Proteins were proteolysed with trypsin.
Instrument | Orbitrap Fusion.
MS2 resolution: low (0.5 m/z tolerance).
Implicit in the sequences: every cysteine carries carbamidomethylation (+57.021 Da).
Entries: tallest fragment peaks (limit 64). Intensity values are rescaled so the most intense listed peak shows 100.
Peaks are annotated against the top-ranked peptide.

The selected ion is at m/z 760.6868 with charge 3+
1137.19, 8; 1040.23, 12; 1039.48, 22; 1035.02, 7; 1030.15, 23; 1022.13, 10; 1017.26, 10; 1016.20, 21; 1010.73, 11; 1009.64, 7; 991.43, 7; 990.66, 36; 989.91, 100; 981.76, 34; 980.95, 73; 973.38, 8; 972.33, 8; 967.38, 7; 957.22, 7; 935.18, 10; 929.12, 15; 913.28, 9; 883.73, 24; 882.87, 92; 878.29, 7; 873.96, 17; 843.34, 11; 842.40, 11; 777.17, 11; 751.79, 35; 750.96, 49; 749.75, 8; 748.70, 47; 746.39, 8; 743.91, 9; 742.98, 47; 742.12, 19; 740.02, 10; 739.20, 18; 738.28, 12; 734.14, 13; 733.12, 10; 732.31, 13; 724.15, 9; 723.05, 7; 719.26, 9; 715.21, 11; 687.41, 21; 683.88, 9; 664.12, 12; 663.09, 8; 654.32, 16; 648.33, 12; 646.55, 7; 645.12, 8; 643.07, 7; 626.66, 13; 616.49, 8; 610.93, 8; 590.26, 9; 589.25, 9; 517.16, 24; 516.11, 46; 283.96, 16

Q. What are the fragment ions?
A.
| m/z | ion |
|---|---|
| 516.11 | y5 |
| 663.09 | y6 |
| 777.17 | y7 |
| 878.29 | y8 |
| 935.18 | y9 |
| 989.91 | y19++ |
| 715.21 | b7 |
| 882.87 | b17++ |
| 610.93 | y12-H2O++ |
| 873.96 | b17-H2O++ |
| 1030.15 | b20-H2O++ |

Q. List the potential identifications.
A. {"TTVPMNADVLTDSGTNM(+15.99)PSQGK": "99%"}

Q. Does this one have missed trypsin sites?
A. None were missed.

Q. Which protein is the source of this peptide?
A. glucan endo-1,3-beta-D-glucosidase (KP509_33G048900, A0A8T2QPE7), residues 164 to 185.

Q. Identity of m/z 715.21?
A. The peak at m/z 715.21 comes from b7, that is, the first 7 residues (TTVPMNA), charge 1+.

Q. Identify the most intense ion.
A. m/z 989.91 corresponds to y19++, i.e. the last 19 residues (PMNADVLTDSGTNMPSQGK), charge 2+.